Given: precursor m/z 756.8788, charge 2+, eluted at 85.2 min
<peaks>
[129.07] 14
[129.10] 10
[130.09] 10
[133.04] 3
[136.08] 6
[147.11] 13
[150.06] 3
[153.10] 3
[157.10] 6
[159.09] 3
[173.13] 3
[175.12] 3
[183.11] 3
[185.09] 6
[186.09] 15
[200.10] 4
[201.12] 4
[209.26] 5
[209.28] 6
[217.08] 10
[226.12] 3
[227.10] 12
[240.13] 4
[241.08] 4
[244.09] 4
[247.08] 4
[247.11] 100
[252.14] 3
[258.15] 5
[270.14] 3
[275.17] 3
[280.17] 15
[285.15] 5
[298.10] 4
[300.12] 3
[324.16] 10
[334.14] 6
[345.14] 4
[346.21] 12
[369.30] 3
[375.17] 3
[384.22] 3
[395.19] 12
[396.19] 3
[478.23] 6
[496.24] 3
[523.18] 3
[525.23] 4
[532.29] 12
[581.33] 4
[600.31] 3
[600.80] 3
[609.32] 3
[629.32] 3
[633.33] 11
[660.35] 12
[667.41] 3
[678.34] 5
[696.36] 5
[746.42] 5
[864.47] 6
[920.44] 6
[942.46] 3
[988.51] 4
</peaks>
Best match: [Gln->pyro-Glu]-QVGQENQLTWAQK
Certainty: 99%
Modifications: cyclisation to pyroglutamate on the N-terminus | Calculated monoisotopic mass: 1511.7369 Da | Precursor error: +4.1 ppm | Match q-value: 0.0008 | Source protein: maleylacetoacetate isomerase (GSTZ1, A0ABI7ZPM4) | Species: Felis catus | Precursor neutral mass: 1511.743 Da
Peak annotations:
y1: 147.11
y2: 275.17
y3: 346.21
y4: 532.29
y5: 633.33
y6: 746.42
y8: 988.51
b4: 396.19
b5: 525.23
y1-H2O: 129.10
y1-NH3: 130.09
y2-NH3: 258.15
a2: 183.11
a3: 240.13
immonium W: 159.09

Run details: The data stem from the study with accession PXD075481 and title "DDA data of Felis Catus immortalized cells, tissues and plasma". The biological material was derived from Felis catus. Recorded for this sample: material: brain tissue; health: healthy. The proteins had been digested by trypsin. Acquisition: HCD on Q Exactive HF.